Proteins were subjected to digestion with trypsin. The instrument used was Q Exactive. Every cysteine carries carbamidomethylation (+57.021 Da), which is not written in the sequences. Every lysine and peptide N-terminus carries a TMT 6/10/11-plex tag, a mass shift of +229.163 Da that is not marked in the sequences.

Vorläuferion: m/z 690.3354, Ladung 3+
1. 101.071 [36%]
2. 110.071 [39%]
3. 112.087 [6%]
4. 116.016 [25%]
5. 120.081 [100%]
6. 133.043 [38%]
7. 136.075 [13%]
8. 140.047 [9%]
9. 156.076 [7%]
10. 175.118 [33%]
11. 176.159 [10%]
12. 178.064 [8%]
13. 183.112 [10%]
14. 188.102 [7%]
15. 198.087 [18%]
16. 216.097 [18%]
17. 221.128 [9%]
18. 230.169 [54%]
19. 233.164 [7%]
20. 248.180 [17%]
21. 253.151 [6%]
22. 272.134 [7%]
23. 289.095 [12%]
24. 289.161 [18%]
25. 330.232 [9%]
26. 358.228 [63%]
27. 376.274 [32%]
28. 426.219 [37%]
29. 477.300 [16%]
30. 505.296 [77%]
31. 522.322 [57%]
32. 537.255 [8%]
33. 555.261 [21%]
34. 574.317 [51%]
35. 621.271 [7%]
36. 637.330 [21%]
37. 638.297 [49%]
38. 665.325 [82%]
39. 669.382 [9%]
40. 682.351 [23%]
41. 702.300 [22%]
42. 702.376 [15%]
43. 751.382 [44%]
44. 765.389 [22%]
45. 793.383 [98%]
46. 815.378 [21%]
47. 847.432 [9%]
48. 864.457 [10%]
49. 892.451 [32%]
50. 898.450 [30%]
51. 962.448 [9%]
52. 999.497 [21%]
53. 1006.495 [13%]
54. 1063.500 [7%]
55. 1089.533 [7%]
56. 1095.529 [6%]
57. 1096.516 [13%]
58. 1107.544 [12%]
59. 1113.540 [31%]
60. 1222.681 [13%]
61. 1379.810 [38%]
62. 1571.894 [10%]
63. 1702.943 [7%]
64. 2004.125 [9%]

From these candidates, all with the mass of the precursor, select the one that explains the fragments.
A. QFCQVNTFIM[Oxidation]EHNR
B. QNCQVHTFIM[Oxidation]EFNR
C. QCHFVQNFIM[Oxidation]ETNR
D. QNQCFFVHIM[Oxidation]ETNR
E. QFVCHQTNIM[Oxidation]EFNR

Final answer: A, QFCQVNTFIM[Oxidation]EHNR.

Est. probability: 99%
Identified fragments:
y(1) 175.118
y(2) 289.161
y(3) 426.219
y(4) 555.261
y(5) 702.300
y(6) 815.378
y(7) 962.448
y(8) 1063.500
b(1) 358.228
b(2) 505.296
b(3) 665.325
b(4) 793.383
b(5) 892.451
b(6) 1006.495
b(7) 1107.544
y(2)-NH3 272.134
y(4)-H2O 537.255
y(5)-CH4SO 638.297
y(6)-CH4SO 751.382
y(7)-CH4SO 898.450
y(8)-CH4SO 999.497
y(9)-CH4SO 1113.540
b(7)-H2O 1089.533
a(1) 330.232
a(2) 477.300
a(3) 637.330
a(4) 765.389
a(5) 864.457
int. NT-CO 188.102
int. NT-H2O 198.087
int. NT 216.097
int. CQ 289.095
imm. Q 101.071
imm. H 110.071
imm. R-NH3 112.087
imm. F 120.081
imm. C(cam) 133.043
cleaved tag 230.169